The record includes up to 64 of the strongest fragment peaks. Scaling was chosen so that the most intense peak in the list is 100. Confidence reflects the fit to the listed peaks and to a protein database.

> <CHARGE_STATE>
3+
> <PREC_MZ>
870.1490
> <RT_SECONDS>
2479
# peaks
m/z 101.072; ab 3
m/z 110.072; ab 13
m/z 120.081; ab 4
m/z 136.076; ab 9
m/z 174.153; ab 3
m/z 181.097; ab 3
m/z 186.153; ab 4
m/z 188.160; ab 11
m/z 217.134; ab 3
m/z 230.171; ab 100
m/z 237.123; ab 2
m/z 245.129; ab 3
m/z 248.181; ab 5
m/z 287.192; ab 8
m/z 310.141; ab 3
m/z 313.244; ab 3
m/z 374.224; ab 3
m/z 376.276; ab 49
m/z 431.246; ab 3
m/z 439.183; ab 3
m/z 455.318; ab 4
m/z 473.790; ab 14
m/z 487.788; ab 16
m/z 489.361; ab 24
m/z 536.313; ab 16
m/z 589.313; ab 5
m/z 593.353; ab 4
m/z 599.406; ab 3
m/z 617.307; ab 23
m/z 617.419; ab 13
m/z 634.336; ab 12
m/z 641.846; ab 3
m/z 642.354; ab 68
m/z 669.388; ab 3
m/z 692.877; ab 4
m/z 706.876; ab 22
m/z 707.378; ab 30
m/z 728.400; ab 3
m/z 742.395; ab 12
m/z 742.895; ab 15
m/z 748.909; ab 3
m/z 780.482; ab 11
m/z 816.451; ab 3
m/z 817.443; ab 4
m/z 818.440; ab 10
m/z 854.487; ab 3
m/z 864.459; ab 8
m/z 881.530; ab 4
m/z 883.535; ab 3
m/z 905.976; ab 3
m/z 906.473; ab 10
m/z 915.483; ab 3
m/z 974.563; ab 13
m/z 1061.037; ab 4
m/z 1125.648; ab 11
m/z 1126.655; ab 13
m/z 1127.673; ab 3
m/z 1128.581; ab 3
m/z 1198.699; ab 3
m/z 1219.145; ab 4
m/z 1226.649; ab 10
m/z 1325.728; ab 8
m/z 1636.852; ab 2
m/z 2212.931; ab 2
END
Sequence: (tmt)-GSGGEK(tmt)PPDEAPFTYQLK(tmt)
Confidence in the match: very high
Modifications: a TMT 6/10/11-plex tag on the N-terminus, a TMT 6/10/11-plex tag on K6 and a TMT 6/10/11-plex tag on K18
Mass error: +3.8 ppm
Intensity explained: 78%
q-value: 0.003
Protein match: Titin (Ttn, A2ASS6)
Protein positions: 12883-12900
Protein's organism: Mus musculus
Observed mass: 2607.425 Da
Specificity: one end was not made by the enzyme
Residues whose order the peaks leave open: G4-E5, P8-D9, P12-F13
What each peak is:
101.072: imm(Q)
120.081: imm(F)
136.076: imm(Y)
217.134: PF-CO internal
230.171: cleaved tag
245.129: PF internal
287.192: b1
310.141: PPD internal
374.224: b2
376.276: y1
431.246: b3
439.183: PPDE internal
455.318: K(tmt)P internal
487.788: b6^2
489.361: y2
536.313: b7^2
589.313: a5
599.406: y3-H2O
617.307: b5
617.419: y3
642.354: b9^2
706.876: b10^2
707.378: b10^2 13C
742.395: b11^2
742.895: b11^2 13C
780.482: y4
864.459: b13^2
881.530: y5
905.976: b14-H2O^2
906.473: b14-NH3^2
974.563: b6
1125.648: y7
1126.655: y7 13C
1325.728: y9

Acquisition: Organism(s): Mus musculus. Conditions of this sample: strain: C57BL/6 background; material: tibialis anterior muscle; health: mixed: healthy and Duchenne muscular dystrophy models; time: 80 weeks of age; multiplexed genotypes: wild type, mdx, mdx52 (3 mice each); fraction: IEF fraction 62. The proteins underwent trypsin digestion. Data were collected with HCD fragmentation on Q Exactive.